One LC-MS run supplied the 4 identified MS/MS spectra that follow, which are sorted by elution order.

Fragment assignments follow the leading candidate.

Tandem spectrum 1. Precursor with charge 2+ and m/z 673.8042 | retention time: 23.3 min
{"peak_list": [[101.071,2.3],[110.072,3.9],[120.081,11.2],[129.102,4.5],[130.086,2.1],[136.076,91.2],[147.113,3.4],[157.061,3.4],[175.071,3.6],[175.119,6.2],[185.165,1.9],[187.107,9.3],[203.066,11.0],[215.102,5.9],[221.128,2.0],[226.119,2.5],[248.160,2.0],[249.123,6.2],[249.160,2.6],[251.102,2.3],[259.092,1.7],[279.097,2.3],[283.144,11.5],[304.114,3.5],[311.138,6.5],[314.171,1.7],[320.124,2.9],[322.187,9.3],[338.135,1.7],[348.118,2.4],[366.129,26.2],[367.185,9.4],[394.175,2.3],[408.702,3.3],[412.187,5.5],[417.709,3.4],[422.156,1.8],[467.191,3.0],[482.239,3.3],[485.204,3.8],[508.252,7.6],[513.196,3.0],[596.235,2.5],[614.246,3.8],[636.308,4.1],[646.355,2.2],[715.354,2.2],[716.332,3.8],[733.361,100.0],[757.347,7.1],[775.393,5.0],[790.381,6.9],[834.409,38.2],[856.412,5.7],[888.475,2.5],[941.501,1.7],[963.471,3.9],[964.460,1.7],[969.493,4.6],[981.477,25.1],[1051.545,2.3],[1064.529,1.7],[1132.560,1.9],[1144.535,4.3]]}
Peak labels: 101.07 (imm(Q)); 120.08 (imm(F)); 136.08 (imm(Y)); 175.07 (a2); 175.12 (y1); 203.07 (b2); 221.13 (int. FT-CO); 226.12 (int. PQ); 249.12 (int. FT); 251.10 (int. DY-CO); 279.10 (int. DY); 283.14 (int. YF-CO); 311.14 (int. YF); 322.19 (y2); 338.14 (a3); 348.12 (b3-H2O); 366.13 (b3); 367.19 (y6^2); 394.18 (int. YFT-H2O); 408.70 (y7-H2O^2); 412.19 (int. YFT); 417.71 (y7^2); 482.24 (y8-H2O^2); 485.20 (a4); 508.25 (y4); 513.20 (b4); 596.24 (b5-H2O); 614.25 (b5); 636.31 (y5); 715.35 (y6-H2O); 716.33 (y6-NH3); 733.36 (y6); 834.41 (y7); 963.47 (y8-H2O); 981.48 (y8); 1144.54 (y9)
Proposed peptide: SDYFTPQGEFR, probability 0.99
Protein match: Dolichyl-diphosphooligosaccharide--protein glycosyltransferase subunit STT3B (STT3B, Q8TCJ2)

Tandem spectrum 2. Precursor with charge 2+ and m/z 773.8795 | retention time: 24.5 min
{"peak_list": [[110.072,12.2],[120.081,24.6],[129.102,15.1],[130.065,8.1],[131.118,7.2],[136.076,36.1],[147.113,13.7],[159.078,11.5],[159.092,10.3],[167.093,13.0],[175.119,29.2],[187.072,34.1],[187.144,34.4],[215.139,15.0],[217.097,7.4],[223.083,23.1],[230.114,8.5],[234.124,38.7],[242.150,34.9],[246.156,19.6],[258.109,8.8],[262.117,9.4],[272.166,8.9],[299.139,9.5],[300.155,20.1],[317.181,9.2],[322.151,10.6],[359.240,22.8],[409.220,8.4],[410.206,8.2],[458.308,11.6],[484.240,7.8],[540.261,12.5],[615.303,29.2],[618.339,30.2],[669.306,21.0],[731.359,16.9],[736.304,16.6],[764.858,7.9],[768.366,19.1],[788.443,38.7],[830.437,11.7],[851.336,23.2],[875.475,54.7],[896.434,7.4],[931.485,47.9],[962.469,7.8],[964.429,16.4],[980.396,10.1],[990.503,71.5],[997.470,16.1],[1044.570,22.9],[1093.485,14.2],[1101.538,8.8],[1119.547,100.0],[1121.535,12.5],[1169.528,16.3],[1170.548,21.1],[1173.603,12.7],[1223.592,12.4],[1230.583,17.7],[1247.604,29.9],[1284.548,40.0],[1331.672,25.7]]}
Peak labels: 159.08 (a2); 175.12 (y1); 187.07 (b2); 230.11 (int. QE-CO); 242.15 (int. LQ); 246.16 (y2); 258.11 (int. QE); 300.16 (b3); 359.24 (y3); 410.21 (b4-H2O); 458.31 (y4); 615.30 (y11-H2O^2); 618.34 (y5); 788.44 (y7); 875.48 (y8); 990.50 (y9); 1101.54 (y10-H2O); 1119.55 (y10); 1230.58 (y11-NH3); 1247.60 (y11)
Proposed peptide: GELQEDSGLC[Carbamidomethyl]VLAR, probability 0.99
Protein match: EF-hand domain-containing protein D2 (EFHD2, Q96C19)

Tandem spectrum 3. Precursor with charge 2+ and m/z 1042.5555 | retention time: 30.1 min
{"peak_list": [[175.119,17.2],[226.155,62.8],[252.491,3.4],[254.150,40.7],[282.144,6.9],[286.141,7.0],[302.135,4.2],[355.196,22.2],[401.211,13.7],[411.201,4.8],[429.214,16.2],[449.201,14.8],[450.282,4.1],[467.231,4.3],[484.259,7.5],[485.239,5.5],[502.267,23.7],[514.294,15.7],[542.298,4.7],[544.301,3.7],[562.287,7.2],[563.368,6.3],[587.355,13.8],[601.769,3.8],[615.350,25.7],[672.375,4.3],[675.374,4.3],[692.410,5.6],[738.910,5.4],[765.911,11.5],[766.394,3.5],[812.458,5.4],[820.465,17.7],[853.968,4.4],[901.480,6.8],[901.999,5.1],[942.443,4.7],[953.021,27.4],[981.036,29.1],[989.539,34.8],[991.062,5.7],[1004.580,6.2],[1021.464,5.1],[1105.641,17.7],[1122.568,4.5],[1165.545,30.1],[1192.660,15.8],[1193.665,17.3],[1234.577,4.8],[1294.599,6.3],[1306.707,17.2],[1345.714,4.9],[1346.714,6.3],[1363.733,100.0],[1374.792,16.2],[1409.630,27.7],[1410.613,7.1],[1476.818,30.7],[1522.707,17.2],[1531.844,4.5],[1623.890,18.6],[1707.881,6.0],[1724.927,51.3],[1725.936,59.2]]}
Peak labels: 175.12 (y1); 450.28 (y3); 563.37 (y4); 675.37 (y5-NH3); 692.41 (y5); 738.91 (y13^2); 812.46 (y14^2); 820.47 (y6); 853.97 (y15-H2O^2); 1004.58 (y8); 1105.64 (y9); 1192.66 (y10); 1193.67 (y10 isotope); 1306.71 (y11); 1345.71 (y12-H2O); 1346.71 (y12-NH3); 1363.73 (y12); 1476.82 (y13); 1623.89 (y14); 1707.88 (y15-NH3); 1724.93 (y15); 1725.94 (y15 isotope)
Proposed peptide: [Acetyl]-M[Oxidation]AVTFIGNSTAIQELFKR, probability 0.90
Protein match: Tubulin beta chain (TUBB, P07437)

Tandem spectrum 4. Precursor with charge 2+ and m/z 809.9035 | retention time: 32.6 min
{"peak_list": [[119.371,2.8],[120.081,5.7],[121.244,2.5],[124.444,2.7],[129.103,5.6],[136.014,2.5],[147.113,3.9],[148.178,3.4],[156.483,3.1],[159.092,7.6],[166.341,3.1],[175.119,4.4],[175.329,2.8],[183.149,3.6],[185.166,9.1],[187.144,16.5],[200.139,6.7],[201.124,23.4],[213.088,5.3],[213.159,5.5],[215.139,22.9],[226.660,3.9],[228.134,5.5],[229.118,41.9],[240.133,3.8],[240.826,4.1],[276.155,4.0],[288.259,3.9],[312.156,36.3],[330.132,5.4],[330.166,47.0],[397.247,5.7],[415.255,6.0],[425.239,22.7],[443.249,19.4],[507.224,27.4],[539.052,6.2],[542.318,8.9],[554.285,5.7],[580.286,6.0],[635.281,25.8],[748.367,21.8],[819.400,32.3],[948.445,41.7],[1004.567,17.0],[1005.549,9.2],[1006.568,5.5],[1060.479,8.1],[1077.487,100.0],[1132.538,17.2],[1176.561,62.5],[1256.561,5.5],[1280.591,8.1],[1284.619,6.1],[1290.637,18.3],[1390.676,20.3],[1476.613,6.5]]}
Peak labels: 129.10 (y1-H2O); 147.11 (y1); 185.17 (int. LV-CO); 187.14 (int. TL-CO); 201.12 (a2); 213.16 (int. LV); 215.14 (int. TL); 229.12 (b2); 276.16 (y2); 312.16 (b3-H2O); 330.13 (int. EEA); 330.17 (b3); 415.26 (a4); 425.24 (b4-H2O); 443.25 (b4); 507.22 (y4); 542.32 (b5); 635.28 (y5); 748.37 (y6); 819.40 (y7); 948.45 (y8); 1077.49 (y9); 1176.56 (y10); 1390.68 (y12)
Proposed peptide: VETLVEEAIQC[Carbamidomethyl]AEK, probability 0.99
Protein match: Enoyl-CoA hydratase, mitochondrial (ECHS1, P30084)

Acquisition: The sample was obtained from Homo sapiens. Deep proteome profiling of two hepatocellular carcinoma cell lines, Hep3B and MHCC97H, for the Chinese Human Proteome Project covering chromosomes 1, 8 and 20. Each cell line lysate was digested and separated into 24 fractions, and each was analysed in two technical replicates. Conditions of this sample: run type: fraction series; strain: Hep3B; material: cells; health: hepatocellular carcinoma; method: Q Exactive, data-dependent LC-MS/MS; fraction: fraction 23. Ion dissociation was performed by HCD.